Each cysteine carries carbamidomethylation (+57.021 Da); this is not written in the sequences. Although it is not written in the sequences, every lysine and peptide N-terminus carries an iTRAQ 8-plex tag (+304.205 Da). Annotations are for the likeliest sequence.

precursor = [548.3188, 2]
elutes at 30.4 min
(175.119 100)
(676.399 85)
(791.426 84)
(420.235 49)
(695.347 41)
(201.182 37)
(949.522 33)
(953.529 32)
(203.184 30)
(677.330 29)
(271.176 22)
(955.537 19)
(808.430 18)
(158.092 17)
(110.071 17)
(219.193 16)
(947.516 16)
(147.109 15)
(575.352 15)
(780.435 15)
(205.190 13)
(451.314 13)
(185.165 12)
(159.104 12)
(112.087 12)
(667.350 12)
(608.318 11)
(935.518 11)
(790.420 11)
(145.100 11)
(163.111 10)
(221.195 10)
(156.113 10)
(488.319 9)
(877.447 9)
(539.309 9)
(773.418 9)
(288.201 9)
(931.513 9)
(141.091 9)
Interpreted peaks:
175.12,y_1
288.20,y_2
488.32,y_4
575.35,y_5
676.40,y_6
420.24,b_1
608.32,b_3
695.35,b_4
808.43,b_5
158.09,y_1-17
271.18,y_2-17
677.33,b_4-18
790.42,b_5-18
667.35,a_4
780.44,a_5
539.31,p-18^2+
112.09,R-17 immonium
Matches:
1. DTSSLLR	50%
2. DTSSILR	50%
I/L variants: identical fragment masses.
Neutral mass: 1094.623 Da

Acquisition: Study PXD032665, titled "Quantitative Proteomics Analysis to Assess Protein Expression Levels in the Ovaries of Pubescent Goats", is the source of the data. The biological source of the sample is Capra hircus. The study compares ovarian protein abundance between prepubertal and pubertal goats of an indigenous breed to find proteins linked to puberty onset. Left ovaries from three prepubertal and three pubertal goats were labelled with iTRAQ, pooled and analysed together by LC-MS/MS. Sample conditions: strain: Anhui white goat; material: ovary; itraq mix: prepubertal and pubertal ovaries. Digest: trypsin. What were the spectra measured on? Q Exactive HF.